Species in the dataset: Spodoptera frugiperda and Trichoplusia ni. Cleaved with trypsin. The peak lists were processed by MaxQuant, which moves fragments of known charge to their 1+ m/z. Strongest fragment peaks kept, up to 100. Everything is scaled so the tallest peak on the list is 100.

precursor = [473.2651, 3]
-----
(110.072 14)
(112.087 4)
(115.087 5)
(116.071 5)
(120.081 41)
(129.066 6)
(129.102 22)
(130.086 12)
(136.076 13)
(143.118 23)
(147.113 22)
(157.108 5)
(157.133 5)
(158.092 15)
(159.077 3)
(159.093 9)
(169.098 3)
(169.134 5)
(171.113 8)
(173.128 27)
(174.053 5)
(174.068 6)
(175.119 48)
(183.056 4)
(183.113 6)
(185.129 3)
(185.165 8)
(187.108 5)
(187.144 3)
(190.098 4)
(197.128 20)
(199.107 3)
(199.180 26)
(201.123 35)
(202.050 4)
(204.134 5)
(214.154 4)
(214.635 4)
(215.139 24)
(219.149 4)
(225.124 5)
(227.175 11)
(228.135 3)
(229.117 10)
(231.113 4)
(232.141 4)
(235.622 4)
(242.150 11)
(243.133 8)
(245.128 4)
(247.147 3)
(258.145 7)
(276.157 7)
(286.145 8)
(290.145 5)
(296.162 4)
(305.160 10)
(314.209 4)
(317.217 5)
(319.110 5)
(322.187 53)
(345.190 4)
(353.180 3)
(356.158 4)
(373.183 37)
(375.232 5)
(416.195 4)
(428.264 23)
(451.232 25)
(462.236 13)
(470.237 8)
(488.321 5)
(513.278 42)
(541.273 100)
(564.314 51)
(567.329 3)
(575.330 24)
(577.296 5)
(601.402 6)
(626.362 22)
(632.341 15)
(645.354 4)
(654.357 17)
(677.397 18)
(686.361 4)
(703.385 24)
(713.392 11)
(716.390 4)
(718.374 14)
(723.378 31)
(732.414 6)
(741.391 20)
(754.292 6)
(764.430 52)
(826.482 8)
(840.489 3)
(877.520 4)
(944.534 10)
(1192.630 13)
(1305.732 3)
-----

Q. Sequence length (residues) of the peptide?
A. Its length is 12 residues.

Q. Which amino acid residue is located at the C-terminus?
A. Arginine, R.

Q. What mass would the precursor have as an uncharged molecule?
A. 1416.773 Da, calculated as (m/z − 1.00728) × 3.

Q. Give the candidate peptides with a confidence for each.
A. RSEPAISLIEFR [0.99]

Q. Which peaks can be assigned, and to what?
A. y1 at 175.12 | y2 at 322.19 | y3 at 451.23 | y4 at 564.31 | y5 at 677.40 | y6 at 764.43 | y7 at 877.52 | b3 at 373.18 | b4 at 470.24 | b4++ at 235.62 | b5 at 541.27 | b6 at 654.36 | b7 at 741.39 | y1-H2O at 157.11 | y1-NH3 at 158.09 | y2-NH3 at 305.16 | b3-NH3 at 356.16 | b7-H2O at 723.38 | a3 at 345.19 | a5 at 513.28 | a6 at 626.36 | a7 at 713.39 | int(AI-CO) at 157.13 | int(PA) at 169.10 | int(IS-CO) at 173.13 | int(IS-H2O) at 183.11 | int(AI) at 185.13 | int(LI-CO) at 199.18 | int(IS) at 201.12 | int(IE-CO) at 215.14 | int(IE-H2O) at 225.12 | int(LI) at 227.18 | int(IE) at 243.13 | int(ISL) at 314.21 | R-NH3 immonium at 112.09 | F immonium at 120.08

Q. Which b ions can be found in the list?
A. b3, b4, b5, b6 and b7.

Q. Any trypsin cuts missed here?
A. Cleavage was missed after R1, for a total of 1.

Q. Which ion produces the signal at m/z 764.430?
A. At m/z 764.430 the ion is y6, which denotes the last 6 residues (SLIEFR), charge 1+.

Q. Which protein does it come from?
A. SFRICE_017943 (SFRICE_017943, A0A2H1VYR3, Spodoptera frugiperda), residues 1860 to 1871 (not unique: other genes encoding it, 1).